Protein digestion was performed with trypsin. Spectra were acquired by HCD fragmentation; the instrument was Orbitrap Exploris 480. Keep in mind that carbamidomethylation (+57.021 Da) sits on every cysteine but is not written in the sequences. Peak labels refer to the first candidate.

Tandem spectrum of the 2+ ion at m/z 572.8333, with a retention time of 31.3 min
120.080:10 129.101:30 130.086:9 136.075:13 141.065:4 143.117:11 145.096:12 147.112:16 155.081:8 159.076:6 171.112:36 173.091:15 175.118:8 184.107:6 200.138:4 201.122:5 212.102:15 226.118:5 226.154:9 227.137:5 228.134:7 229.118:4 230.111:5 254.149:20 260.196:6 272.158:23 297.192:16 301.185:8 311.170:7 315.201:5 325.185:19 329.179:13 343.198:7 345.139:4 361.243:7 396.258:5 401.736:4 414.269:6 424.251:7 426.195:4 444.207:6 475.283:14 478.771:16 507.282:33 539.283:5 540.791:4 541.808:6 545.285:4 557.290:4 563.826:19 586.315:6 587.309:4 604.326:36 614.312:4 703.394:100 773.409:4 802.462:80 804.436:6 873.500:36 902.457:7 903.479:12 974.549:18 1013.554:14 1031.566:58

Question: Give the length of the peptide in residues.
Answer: 11 amino acid residues.

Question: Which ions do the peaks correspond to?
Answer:
147.112: y1 +K
260.196: y2 +L
361.243: y3 +T
475.283: y4 +N
604.326: y5 +E
703.394: y6 +V
802.462: y7 +V
401.736: y7(2+)
873.500: y8 +A
974.549: y9 +T
1031.566: y10 +G
171.112: b2 +IG
272.158: b3 +T
343.198: b4 +A
129.101: y1-18
130.086: y1-17
586.315: y5-18
478.771: y9-18(2+)
1013.554: y10-18
507.282: y10-18(2+)
254.149: b3-18
325.185: b4-18
424.251: b5-18
143.117: a2
315.201: a4
563.826: precursor-18(2+)
141.065: internal GT-18
145.096: internal TA-28
155.081: internal TA-18
159.076: internal GT
173.091: internal TA
201.122: internal VE-28
212.102: internal GTA-18
229.118: internal VE
230.111: internal GTA
311.170: internal NTL-18
329.179: internal NTL
345.139: internal ENT
444.207: internal VENT

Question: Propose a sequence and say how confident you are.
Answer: IGTAVVENTLK
ID confidence: 99%